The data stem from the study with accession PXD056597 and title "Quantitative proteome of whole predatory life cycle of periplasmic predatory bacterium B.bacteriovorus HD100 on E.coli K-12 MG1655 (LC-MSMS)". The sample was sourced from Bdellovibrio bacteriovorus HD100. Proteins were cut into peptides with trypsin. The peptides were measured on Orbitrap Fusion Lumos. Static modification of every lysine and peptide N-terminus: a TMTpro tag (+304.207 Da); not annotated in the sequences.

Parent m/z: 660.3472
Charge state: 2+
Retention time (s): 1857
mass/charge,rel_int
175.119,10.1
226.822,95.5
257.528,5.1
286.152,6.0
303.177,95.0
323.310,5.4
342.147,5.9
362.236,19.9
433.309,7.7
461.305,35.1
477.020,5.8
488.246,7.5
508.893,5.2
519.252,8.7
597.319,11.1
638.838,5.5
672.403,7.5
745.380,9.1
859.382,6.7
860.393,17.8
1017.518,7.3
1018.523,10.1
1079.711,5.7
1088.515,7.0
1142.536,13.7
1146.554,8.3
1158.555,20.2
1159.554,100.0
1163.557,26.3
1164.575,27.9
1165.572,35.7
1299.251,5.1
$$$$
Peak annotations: 175.119 y_1 +R | 303.177 y_2 +Q | 519.252 y_4 +TD | 362.236 b_1 +G | 461.305 b_2 +V | 672.403 b_4 +PN | 1017.518 b_7 +ETD | 286.152 y_2-NH3 | 433.309 a_2
Proposed sequence: GVPNETDQR
Confidence: near certain
Close rivals: none
Error: -0.3 ppm; Bond coverage: 6 of 8; From protein: DUF1585 domain-containing protein (Bd2532, Q6MK78); Location: 129-137; Protein's organism: Bdellovibrio bacteriovorus; Order not fixed by the main ion series: P3-N4, T6-D7